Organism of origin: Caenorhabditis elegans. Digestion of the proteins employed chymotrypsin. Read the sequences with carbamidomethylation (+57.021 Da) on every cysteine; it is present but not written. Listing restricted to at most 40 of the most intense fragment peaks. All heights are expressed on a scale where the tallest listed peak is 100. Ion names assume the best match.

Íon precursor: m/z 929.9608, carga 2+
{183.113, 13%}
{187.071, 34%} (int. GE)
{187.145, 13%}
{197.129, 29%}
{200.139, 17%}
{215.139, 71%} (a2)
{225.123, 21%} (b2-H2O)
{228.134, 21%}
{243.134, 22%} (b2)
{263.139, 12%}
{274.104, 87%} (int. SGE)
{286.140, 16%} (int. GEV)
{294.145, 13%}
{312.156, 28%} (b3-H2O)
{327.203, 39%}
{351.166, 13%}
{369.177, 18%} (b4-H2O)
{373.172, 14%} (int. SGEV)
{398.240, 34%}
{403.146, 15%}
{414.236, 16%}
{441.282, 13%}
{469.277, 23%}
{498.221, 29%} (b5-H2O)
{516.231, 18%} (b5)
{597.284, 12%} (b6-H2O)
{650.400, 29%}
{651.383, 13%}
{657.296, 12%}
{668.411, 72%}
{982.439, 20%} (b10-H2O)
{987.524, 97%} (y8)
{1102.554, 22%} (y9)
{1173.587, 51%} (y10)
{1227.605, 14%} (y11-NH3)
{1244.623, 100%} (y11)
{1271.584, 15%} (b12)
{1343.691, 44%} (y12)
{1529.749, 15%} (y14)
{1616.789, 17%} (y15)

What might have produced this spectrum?
ELSGEVAADQRDQNTLL
Confidence in the match: confident
Runners-up: none close

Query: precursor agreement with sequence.
With a calculated m/z of 929.9607, the error comes to +0.1 ppm.

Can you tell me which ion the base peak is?
m/z 1244.623 represents y11, namely the last 11 residues (AADQRDQNTLL), charge 1+.